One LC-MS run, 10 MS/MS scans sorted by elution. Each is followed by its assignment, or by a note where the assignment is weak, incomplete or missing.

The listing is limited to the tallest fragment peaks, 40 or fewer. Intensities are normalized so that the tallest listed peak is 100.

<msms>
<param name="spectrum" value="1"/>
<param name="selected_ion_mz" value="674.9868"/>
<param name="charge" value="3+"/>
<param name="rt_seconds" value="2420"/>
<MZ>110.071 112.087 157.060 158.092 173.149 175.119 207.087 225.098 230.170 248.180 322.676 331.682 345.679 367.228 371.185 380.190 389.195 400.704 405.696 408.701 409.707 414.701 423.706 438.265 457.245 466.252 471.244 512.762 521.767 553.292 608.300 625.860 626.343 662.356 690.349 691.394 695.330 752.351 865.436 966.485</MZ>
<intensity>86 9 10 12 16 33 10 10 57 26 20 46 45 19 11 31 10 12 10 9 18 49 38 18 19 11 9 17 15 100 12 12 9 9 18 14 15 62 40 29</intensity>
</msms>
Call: (tmt)-HADHSS(ph)LTLGSGSSTTR (uncertain) or (tmt)-HADHS(ph)SLTLGSGSSTTR (uncertain)
Too few site-determining ions to place the modification firmly.
What each peak is, taking the likeliest candidate:
* 110.071 = Imm-H
* 112.087 = Imm-R-NH3
* 158.092 = y1-NH3
* 175.119 = y1
* 207.087 = int. HS-H2O
* 225.098 = int. HS
* 230.170 = tag ion
* 345.679 = b4²⁺
* 367.228 = b1
* 380.190 = b5-H2O²⁺
* 389.195 = b5²⁺
* 423.706 = b6-H3PO4²⁺
* 438.265 = b2
* 553.292 = b3
* 608.300 = y6
* 662.356 = a4
* 690.349 = b4
* 695.330 = y7
* 752.351 = y8
* 865.436 = y9
* 966.485 = y10

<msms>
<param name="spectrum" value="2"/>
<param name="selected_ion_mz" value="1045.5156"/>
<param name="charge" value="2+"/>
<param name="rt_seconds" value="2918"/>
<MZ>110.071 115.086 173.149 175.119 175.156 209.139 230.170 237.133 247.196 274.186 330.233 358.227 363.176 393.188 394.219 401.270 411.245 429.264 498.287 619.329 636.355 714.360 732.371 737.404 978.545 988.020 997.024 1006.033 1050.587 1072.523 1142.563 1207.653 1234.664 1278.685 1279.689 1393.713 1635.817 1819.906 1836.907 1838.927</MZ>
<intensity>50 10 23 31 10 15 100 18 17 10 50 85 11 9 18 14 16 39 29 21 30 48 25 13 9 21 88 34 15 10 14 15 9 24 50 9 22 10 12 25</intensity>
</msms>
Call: (tmt)-QAS(ph)TDAGTAGALTPQHVR (favoured) or (tmt)-QAST(ph)DAGTAGALTPQHVR (outside chance)
Too few site-determining ions to place the modification firmly.
What each peak is, taking the likeliest candidate:
* 110.071 = Imm-H
* 175.119 = y1
* 209.139 = int. HV-CO
* 230.170 = tag ion
* 237.133 = int. HV
* 274.186 = y2
* 330.233 = a1
* 358.227 = b1
* 363.176 = int. PQH
* 394.219 = y3-NH3
* 401.270 = a2
* 411.245 = y3
* 429.264 = b2
* 498.287 = b3-H3PO4
* 619.329 = y5-NH3
* 636.355 = y5
* 714.360 = b5-H3PO4
* 737.404 = y6
* 978.545 = y9
* 1142.563 = b11-H3PO4
* 1207.653 = y12
* 1278.685 = y13
* 1393.713 = y14

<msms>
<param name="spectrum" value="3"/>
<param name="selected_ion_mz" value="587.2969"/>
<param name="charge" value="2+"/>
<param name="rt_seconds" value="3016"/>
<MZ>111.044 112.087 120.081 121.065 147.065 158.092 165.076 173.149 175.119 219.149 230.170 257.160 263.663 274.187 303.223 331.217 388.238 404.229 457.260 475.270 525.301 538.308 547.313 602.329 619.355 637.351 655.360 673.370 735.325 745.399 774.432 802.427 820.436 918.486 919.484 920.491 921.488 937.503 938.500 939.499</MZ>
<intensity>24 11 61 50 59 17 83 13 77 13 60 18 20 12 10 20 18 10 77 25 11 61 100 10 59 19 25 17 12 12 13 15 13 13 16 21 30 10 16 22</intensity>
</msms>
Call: (tmt)-TGS(ph)PTFVR (secure)
What each peak is:
* 112.087 = Imm-R-NH3
* 120.081 = Imm-F
* 158.092 = y1-NH3
* 175.119 = y1
* 230.170 = tag ion
* 257.160 = y2-NH3
* 274.187 = y2
* 303.223 = a1
* 331.217 = b1
* 388.238 = b2
* 404.229 = y3-NH3
* 457.260 = b3-H3PO4
* 538.308 = p-H3PO4²⁺
* 602.329 = y5-NH3
* 619.355 = y5
* 655.360 = b5-H3PO4
* 735.325 = b5-H2O
* 745.399 = y7-H3PO4
* 802.427 = b6-H3PO4

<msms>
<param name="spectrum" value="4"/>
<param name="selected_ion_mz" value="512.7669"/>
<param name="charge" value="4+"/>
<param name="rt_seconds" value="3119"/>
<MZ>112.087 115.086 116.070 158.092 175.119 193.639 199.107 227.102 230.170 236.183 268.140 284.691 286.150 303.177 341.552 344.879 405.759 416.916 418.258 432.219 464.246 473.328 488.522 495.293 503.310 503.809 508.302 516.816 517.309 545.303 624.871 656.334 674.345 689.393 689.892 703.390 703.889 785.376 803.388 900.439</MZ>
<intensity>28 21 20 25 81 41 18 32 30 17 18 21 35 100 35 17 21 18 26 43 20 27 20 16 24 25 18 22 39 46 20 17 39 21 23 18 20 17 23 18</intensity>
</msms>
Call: (tmt)-RLS(ph)QRPTPEELEQR (favoured) or (tmt)-RLSQRPT(ph)PEELEQR (outside chance)
Too few site-determining ions to place the modification firmly.
What each peak is, taking the likeliest candidate:
* 112.087 = Imm-R-NH3
* 158.092 = y1-NH3
* 175.119 = y1
* 193.639 = b1²⁺
* 199.107 = int. PT
* 227.102 = int. PE
* 230.170 = tag ion
* 284.691 = b3-H3PO4²⁺
* 286.150 = y2-NH3
* 303.177 = y2
* 432.219 = y3
* 545.303 = y4
* 656.334 = y5-H2O
* 674.345 = y5
* 703.390 = b10-H3PO4²⁺
* 703.889 = b10-H3PO4²⁺ M+1
* 785.376 = y6-H2O
* 803.388 = y6
* 900.439 = y7

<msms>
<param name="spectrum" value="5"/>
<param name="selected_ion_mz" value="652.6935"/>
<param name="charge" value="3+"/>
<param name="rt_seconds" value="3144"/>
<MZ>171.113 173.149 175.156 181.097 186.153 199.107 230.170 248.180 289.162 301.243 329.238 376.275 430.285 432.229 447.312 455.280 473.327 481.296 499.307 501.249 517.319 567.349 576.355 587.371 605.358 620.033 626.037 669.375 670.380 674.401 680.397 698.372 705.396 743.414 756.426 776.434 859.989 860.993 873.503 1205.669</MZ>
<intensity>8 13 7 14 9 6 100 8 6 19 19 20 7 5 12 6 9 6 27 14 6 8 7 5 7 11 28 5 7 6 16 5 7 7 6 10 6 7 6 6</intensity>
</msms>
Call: (tmt)-VTS(ph)PEK(tmt)AEEAK(tmt) (secure)
What each peak is:
* 230.170 = tag ion
* 301.243 = a1
* 329.238 = b1
* 376.275 = y1
* 430.285 = b2
* 447.312 = y2
* 499.307 = b3-H3PO4
* 567.349 = y6²⁺
* 576.355 = y3
* 620.033 = p-H3PO4³⁺
* 680.397 = y8²⁺
* 705.396 = y4
* 776.434 = y5

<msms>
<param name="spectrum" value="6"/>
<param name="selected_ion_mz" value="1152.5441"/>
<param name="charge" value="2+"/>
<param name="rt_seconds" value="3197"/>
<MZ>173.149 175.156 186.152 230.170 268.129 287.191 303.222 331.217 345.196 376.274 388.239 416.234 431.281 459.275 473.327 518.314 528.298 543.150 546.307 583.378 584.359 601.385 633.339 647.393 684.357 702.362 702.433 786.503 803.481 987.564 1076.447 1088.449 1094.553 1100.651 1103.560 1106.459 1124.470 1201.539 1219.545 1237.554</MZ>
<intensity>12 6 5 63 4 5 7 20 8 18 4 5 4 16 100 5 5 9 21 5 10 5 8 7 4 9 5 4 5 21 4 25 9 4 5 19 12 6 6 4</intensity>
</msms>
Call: (tmt)-TQSSS(ph)C(cam)EDLPSTTQPK(tmt) (probable)
What each peak is:
* 230.170 = tag ion
* 303.222 = a1
* 331.217 = b1
* 376.274 = y1
* 431.281 = a2
* 459.275 = b2
* 473.327 = y2
* 518.314 = a3
* 528.298 = b3-H2O
* 546.307 = b3
* 583.378 = y3-H2O
* 584.359 = y3-NH3
* 601.385 = y3
* 633.339 = b4
* 702.362 = b5-H3PO4
* 702.433 = y4
* 803.481 = y5
* 987.564 = y7
* 1100.651 = y8
* 1103.560 = p-H3PO4²⁺
* 1106.459 = b8-H3PO4
* 1219.545 = b9-H3PO4

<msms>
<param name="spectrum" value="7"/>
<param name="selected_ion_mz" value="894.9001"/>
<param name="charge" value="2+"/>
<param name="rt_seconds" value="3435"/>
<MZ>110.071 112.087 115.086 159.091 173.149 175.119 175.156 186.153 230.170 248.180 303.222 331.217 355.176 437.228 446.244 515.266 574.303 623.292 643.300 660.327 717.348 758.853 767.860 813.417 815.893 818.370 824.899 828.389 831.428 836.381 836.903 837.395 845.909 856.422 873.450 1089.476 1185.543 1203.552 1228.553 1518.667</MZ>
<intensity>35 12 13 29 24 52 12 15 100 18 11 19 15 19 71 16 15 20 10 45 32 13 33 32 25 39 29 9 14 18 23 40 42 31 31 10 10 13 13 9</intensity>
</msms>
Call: (tmt)-TDS(ph)TSDGRPAWMR (favoured) or (tmt)-TDSTS(ph)DGRPAWMR (outside chance) or (tmt)-TDST(ph)SDGRPAWMR (outside chance)
Too few site-determining ions to place the modification firmly.
What each peak is, taking the likeliest candidate:
* 112.087 = Imm-R-NH3
* 159.091 = Imm-W
* 175.119 = y1
* 230.170 = tag ion
* 303.222 = a1
* 331.217 = b1
* 355.176 = int. PAW
* 437.228 = y7²⁺
* 446.244 = b2
* 515.266 = b3-H3PO4
* 623.292 = y11-H3PO4²⁺
* 643.300 = y5-NH3
* 660.327 = y5
* 758.853 = b12-H3PO4²⁺
* 818.370 = b6-H3PO4
* 845.909 = p-H3PO4²⁺
* 856.422 = y7-NH3
* 873.450 = y7

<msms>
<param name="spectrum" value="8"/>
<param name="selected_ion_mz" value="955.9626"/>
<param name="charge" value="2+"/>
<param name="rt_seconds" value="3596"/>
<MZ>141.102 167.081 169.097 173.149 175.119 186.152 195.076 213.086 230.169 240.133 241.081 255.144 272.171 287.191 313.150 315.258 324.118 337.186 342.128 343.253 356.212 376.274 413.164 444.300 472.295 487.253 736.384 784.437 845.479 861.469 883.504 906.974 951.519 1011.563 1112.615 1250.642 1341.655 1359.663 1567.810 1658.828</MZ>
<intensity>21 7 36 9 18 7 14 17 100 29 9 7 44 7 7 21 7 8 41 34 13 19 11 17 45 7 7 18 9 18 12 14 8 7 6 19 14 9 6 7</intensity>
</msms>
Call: (tmt)-LEPTNVQTVTC(cam)S(ph)PR (probable) or (tmt)-LEPTNVQTVT(ph)C(cam)SPR (outside chance)
Too few site-determining ions to place the modification firmly.
What each peak is, taking the likeliest candidate:
* 175.119 = y1
* 230.169 = tag ion
* 255.144 = y2-NH3
* 272.171 = y2
* 313.150 = int. PTN
* 315.258 = a1
* 343.253 = b1
* 444.300 = a2
* 472.295 = b2
* 784.437 = b5
* 883.504 = b6
* 906.974 = p-H3PO4²⁺
* 1011.563 = b7
* 1112.615 = b8
* 1341.655 = y12-H3PO4

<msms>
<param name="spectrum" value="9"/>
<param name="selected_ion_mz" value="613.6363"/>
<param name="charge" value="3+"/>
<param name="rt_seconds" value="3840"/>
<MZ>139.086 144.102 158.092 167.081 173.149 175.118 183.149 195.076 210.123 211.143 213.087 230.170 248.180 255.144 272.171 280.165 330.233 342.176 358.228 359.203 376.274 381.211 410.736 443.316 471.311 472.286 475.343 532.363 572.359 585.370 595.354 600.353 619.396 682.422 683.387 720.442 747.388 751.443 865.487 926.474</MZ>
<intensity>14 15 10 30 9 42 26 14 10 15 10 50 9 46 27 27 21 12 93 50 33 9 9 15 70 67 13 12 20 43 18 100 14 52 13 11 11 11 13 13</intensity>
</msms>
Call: (tmt)-QLEM(ox)ENS(ph)PLLSPR (secure)
What each peak is:
* 158.092 = y1-NH3
* 175.118 = y1
* 183.149 = int. PL-CO
* 211.143 = int. PL
* 230.170 = tag ion
* 255.144 = y2-NH3
* 272.171 = y2
* 330.233 = a1
* 342.176 = y3-NH3
* 358.228 = b1
* 359.203 = y3
* 443.316 = a2
* 471.311 = b2
* 472.286 = y4
* 572.359 = a3
* 585.370 = y5
* 600.353 = b3
* 682.422 = y6
* 683.387 = b4-CH4SO
* 747.388 = b4
* 751.443 = y7-H3PO4
* 865.487 = y8-H3PO4
* 926.474 = b6-CH4SO

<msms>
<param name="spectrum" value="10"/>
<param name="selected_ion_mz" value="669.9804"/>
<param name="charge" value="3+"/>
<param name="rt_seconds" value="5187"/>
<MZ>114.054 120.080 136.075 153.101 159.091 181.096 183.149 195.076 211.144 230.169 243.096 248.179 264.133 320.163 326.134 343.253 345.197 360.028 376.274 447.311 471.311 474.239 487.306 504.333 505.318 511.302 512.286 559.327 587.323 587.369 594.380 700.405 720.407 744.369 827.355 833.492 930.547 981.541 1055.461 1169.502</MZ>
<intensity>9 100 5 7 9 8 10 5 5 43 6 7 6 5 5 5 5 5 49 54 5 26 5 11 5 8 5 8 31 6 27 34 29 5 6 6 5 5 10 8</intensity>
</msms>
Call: (ac)-AET(ph)EERSLDNFFAK(tmt) (uncertain) or (ac)-AETEERS(ph)LDNFFAK(tmt) (uncertain)
Too few site-determining ions to place the modification firmly.
What each peak is, taking the likeliest candidate:
* 114.054 = b1
* 120.080 = Imm-F
* 230.169 = tag ion
* 243.096 = b2
* 326.134 = b3-H3PO4
* 376.274 = y1
* 447.311 = y2
* 594.380 = y3
* 827.355 = b7-H3PO4
* 1055.461 = b9-H3PO4
* 1169.502 = b10-H3PO4

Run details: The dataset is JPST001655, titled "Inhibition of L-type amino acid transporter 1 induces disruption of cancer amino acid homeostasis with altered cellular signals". This sample is of Homo sapiens origin. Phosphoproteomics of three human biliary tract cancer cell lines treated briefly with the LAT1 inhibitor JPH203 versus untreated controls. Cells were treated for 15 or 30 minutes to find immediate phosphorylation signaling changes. Sample details: material: biliary tract cancer cells; strain: KKU-100; time: 15 min; extract: Fe(III)-IMAC phosphopeptide enrichment. Proteins were digested with trypsin. The data come from Q Exactive.